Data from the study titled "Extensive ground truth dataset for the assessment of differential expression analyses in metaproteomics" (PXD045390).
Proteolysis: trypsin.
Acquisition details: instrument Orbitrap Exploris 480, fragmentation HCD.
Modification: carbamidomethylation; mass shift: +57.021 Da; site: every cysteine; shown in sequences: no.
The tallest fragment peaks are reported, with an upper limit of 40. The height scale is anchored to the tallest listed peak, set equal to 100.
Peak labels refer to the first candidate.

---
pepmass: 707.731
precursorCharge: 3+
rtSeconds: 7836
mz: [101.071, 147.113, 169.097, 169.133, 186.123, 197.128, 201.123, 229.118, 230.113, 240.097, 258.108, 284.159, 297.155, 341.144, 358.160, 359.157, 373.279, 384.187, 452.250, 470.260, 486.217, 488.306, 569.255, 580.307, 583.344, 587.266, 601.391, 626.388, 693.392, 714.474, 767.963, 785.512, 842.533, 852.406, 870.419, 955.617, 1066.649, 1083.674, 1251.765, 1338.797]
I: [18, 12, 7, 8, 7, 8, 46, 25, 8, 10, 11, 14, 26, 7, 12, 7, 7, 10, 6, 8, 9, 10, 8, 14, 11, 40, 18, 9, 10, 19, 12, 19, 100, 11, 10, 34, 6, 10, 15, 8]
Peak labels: 842.533 -> y8, 201.123 -> a2, 587.266 -> b5, 955.617 -> y9, 297.155 -> int PAQ, 229.118 -> b2, 714.474 -> y6, 785.512 -> y7, 601.391 -> y5, 101.071 -> Imm-Q, 1251.765 -> y12, 284.159 -> int PVS, 580.307 -> int PVSPAQ, 358.160 -> b3, 767.963 -> y15^2, 147.113 -> y1, 258.108 -> int EQ, 852.406 -> b8-H2O, 240.097 -> int EQ-H2O, 870.419 -> b8, 1083.674 -> y10, 384.187 -> int SPAQ, 488.306 -> y4, 486.217 -> b4, 626.388 -> y12^2, 197.128 -> int PV, 1338.797 -> y13, 569.255 -> b5-H2O, 169.133 -> int PV-CO, 230.113 -> int QT, 359.157 -> int EQT, 341.144 -> int EQT-H2O, 169.097 -> int PA, 373.279 -> y3, 452.250 -> int PVSPA, 1066.649 -> y10-NH3
First choice: DIEQTPVSPAQLGAIIDLIK (very strong, 99%)
Modified residues: none
Formula: C95H161N23O31
Monoisotopic mass: 2120.1729 Da
Intensity explained: 94%
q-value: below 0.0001